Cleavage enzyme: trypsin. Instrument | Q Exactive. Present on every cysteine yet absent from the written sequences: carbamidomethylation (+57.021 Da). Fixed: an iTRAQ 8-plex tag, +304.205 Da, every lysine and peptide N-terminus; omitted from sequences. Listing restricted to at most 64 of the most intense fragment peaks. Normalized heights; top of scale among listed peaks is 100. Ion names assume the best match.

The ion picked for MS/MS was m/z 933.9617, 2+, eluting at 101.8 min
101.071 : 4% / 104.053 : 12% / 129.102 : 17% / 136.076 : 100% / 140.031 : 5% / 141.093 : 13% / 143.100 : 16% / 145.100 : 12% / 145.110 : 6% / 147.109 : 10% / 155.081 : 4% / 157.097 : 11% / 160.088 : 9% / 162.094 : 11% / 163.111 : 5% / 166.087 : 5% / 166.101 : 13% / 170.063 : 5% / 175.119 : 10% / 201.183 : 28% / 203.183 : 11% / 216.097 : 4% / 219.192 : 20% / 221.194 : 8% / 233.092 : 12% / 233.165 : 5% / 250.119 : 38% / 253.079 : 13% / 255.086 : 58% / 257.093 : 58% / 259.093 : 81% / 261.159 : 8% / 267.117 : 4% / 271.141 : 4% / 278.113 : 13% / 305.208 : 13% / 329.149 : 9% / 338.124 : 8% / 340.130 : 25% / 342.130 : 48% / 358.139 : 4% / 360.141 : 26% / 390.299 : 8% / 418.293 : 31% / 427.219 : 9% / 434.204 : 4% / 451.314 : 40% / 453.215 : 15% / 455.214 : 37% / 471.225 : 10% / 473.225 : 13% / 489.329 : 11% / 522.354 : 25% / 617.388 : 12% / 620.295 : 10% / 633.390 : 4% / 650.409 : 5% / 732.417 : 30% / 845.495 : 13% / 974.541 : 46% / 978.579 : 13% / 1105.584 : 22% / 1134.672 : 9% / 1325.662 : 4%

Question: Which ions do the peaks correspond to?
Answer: [(166.087, "y1"), (329.149, "y2"), (418.293, "b1"), (489.329, "b2"), (617.388, "b3"), (732.417, "b4"), (845.495, "b5"), (974.541, "b6"), (1105.584, "b7"), (1325.662, "b9"), (390.299, "a1"), (434.204, "YGVN internal"), (101.071, "Q immonium"), (104.053, "M immonium"), (136.076, "Y immonium")]

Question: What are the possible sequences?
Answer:
  IAQDLEMYGVNYF (0.99)

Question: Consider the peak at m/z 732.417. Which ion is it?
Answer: m/z 732.417 is due to b4, that is, the first 4 residues (IAQD), charge 1+.

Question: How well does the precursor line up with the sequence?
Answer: From the calculated m/z, 933.9661, an error of -4.7 ppm follows.